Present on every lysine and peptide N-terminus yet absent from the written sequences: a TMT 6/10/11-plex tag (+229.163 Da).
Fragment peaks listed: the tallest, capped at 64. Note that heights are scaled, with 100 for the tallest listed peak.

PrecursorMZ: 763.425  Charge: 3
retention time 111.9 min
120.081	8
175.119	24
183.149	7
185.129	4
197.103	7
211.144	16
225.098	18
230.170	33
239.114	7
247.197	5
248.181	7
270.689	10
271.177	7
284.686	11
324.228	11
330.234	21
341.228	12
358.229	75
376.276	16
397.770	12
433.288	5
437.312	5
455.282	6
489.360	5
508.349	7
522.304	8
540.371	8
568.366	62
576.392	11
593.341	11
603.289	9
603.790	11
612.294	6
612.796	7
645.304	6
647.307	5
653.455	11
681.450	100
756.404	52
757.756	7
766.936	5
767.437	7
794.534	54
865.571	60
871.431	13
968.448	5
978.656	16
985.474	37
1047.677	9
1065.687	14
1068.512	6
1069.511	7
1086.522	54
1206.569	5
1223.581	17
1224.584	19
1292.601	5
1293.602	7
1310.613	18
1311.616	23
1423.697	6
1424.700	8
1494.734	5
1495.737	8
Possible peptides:
1. QPLILALSHTNDYASFIR, probability 99%
Modified residues: only the fixed ones
Calculated monoisotopic mass: 2287.2528 Da
Share of listed intensity explained: 90%
Taxon: Drosophila melanogaster
Order taken from the database: S15-I17
Assignments: 175.119 y1 +R | 522.304 y4 +SFI | 593.341 y5 +A | 756.404 y6 +Y | 871.431 y7 +D | 985.474 y8 +N | 1086.522 y9 +T | 1223.581 y10 +H | 612.294 y10^2 | 1310.613 y11 +S | 1423.697 y12 +L | 1494.734 y13 +A | 358.229 b1 +Q | 455.282 b2 +P | 568.366 b3 +L | 681.450 b4 +I | 794.534 b5 +L | 865.571 b6 +A | 978.656 b7 +L | 1065.687 b8 +S | 766.936 b12^2 | 271.177 y2-NH3 | 968.448 y8-NH3 | 1068.512 y9-H2O | 603.289 y10-H2O^2 | 1292.601 y11-H2O | 1047.677 b8-H2O | 330.234 a1 | 540.371 a3 | 653.455 a4 | 757.756 prec-NH3^3 | 183.149 internal PL-CO | 185.129 internal LA | 197.103 internal SH-CO | 211.144 internal PL | 225.098 internal SH | 239.114 internal HT | 324.228 internal PLI | 437.312 internal PLIL | 508.349 internal PLILA | 120.081 imm(F) | 230.170 tag ion | 603.790 y10-H2O^2+i | 612.796 y10^2+i | 767.437 b12^2+i | 1069.511 y9-H2O+i | 1224.584 y10+i | 1293.602 y11-H2O+i | 1311.616 y11+i | 1424.700 y12+i | 1495.737 y13+i

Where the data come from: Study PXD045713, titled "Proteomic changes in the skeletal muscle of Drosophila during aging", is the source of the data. The sample analysed here came from Drosophila melanogaster. Sample details: run type: fraction series; strain: w1118; material: thorax (skeletal muscle), male; mixed conditions: age 1 week and 8 weeks; fraction: 15. The enzyme used for digestion was trypsin. Fragmentation was carried out by HCD, with Orbitrap Fusion as the instrument.